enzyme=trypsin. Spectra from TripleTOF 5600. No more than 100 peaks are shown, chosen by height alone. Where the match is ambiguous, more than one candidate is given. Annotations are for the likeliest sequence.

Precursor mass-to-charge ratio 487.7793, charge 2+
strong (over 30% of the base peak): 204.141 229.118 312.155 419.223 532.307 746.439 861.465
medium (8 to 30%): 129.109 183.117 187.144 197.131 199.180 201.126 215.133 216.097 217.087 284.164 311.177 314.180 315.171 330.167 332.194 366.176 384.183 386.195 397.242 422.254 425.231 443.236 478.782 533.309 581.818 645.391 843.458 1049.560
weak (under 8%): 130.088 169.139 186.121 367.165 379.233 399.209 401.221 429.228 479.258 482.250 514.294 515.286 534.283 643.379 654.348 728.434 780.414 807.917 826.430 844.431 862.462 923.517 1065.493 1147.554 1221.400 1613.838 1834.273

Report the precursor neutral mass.
Applying (m/z − 1.00728) × 2 yields 973.544 Da.

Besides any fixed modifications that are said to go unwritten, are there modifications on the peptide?
No, nothing to report.

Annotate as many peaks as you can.
y3 332.194 | y4 419.223 | y5 532.307 | y6 645.391 | y7 746.439 | y8 861.465 | b2 229.118 | b3 330.167 | y1-NH3 130.088 | y3-H2O 314.180 | y5-H2O 514.294 | y5-NH3 515.286 | y7-H2O 728.434 | y8-H2O 843.458 | y8-NH3 844.431 | b3-H2O 312.155 | a2 201.126 | p-NH3²⁺ 479.258 | int(SQ) 216.097 | y5 iso1 533.309 | y8 iso1 862.462

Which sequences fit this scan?
LDTLLSQGK
Chance of being right: 99%
Could also be: none found

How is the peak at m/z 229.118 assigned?
m/z 229.118, ion b2, the first 2 residues (LD), charge 1+.

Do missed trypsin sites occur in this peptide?
No.